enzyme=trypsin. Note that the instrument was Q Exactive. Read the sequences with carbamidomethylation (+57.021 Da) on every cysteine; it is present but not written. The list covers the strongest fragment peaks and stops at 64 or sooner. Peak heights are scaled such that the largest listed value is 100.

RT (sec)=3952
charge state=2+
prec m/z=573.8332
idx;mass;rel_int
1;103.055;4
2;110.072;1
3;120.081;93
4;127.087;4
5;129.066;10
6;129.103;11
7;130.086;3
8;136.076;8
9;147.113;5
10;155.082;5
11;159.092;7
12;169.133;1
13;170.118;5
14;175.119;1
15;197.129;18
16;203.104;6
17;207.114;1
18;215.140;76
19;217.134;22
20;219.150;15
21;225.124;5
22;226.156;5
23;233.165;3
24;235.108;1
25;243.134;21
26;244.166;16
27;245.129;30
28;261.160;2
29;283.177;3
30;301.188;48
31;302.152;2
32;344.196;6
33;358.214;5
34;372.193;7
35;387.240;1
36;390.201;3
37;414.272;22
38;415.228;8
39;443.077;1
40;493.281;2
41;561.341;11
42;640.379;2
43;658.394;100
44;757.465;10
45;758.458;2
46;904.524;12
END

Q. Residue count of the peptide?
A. Its length is 10 residues.

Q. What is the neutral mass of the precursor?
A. The calculation (m/z − 1.00728) × 2 returns 1145.652 Da.

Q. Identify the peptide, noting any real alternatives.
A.
* EIFVPFIGPK (prob. 0.99)

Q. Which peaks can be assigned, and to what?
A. 147.113 = y1; 244.166 = y2; 301.188 = y3; 414.272 = y4; 561.341 = y5; 658.394 = y6; 757.465 = y7; 904.524 = y8; 243.134 = b2; 390.201 = b3; 129.103 = y1-H2O; 130.086 = y1-NH3; 226.156 = y2-H2O; 283.177 = y3-H2O; 225.124 = b2-H2O; 372.193 = b3-H2O; 215.140 = a2; 127.087 = int. GP-CO; 155.082 = int. GP; 169.133 = int. VP-CO; 197.129 = int. VP; 217.134 = int. PF-CO; 233.165 = int. IF-CO; 245.129 = int. PF; 261.160 = int. IF; 344.196 = int. FVP; 358.214 = int. PFI; 120.081 = imm(F)

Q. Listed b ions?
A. b2 and b3.